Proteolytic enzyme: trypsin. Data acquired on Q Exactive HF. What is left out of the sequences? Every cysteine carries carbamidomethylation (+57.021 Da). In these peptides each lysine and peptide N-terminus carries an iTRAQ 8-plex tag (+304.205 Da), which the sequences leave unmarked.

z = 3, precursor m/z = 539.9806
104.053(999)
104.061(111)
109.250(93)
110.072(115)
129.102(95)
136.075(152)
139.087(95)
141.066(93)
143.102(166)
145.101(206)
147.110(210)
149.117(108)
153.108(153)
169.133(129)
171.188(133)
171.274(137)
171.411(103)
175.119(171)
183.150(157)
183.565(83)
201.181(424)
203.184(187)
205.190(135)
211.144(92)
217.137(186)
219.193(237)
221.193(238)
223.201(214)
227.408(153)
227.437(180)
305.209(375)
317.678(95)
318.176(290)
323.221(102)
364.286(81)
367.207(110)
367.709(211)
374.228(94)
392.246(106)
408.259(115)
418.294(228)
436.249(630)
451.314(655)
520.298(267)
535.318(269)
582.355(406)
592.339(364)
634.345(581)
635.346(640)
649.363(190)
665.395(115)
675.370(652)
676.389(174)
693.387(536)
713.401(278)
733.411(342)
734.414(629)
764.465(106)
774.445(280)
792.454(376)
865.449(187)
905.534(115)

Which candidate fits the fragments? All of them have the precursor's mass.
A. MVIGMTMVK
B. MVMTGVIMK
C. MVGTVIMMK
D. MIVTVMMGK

It is C, MVGTVIMMK.

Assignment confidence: 99%
Explained peaks: y1 +K at 451.314; y2 +M at 582.355; y3 +M at 713.401; b1 +M at 436.249; b2 +V at 535.318; b3 +G at 592.339; b4 +T at 693.387; b5 +V at 792.454; b6 +I at 905.534; b4-18 at 675.370; b5-18 at 774.445; a1 at 408.259; a4 at 665.395; imm(M) at 104.053; tag ion at 305.209